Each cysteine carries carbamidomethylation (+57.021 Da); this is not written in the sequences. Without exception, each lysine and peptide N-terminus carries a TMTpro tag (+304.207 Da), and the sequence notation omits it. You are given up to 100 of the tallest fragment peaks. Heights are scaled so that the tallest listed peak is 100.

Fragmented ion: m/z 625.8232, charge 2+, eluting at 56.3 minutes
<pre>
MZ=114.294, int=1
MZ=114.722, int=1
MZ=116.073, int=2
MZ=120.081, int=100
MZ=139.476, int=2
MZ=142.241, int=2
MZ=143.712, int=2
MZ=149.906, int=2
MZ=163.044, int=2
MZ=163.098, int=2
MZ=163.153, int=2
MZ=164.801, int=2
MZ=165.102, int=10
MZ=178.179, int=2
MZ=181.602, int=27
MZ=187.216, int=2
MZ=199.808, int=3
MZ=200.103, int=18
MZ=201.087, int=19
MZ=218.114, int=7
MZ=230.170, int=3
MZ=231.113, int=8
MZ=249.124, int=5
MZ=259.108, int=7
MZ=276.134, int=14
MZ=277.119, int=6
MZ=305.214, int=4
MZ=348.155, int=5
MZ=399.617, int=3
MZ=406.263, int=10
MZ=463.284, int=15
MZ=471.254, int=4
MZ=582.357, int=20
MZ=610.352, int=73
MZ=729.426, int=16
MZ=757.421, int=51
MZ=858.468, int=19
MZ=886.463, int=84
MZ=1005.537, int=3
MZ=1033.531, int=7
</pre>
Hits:
  TGFFEFQA [0.99]
Calculated monoisotopic mass: 1249.6304 Da
Error: +1.2 ppm
Share of listed intensity explained: 86%
Bond coverage: 6 of 7
From protein: Leucine--tRNA ligase, cytoplasmic (Lars1, Q8BMJ2)
Precursor neutral mass: 1249.632 Da
Explained peaks:
mz,ion
218.114,y2 +QA
406.263,b1 +T
463.284,b2 +G
610.352,b3 +F
757.421,b4 +F
886.463,b5 +E
1033.531,b6 +F
200.103,y2-18
201.087,y2-17
348.155,y3-17
582.357,a3
729.426,a4
858.468,a5
1005.537,a6
249.124,internal FE-28
259.108,internal FE-18
276.134,internal FQ
277.119,internal FE
120.081,F immonium
305.214,whole tag

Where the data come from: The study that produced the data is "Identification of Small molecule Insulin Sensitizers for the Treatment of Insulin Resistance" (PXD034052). This one is from Mus musculus. Recorded for this sample: multiplex: pooled TMTpro-16plex channels of mixed experimental conditions. Digest: trypsin. Tandem mass spectra were obtained on Orbitrap Eclipse by means of HCD fragmentation.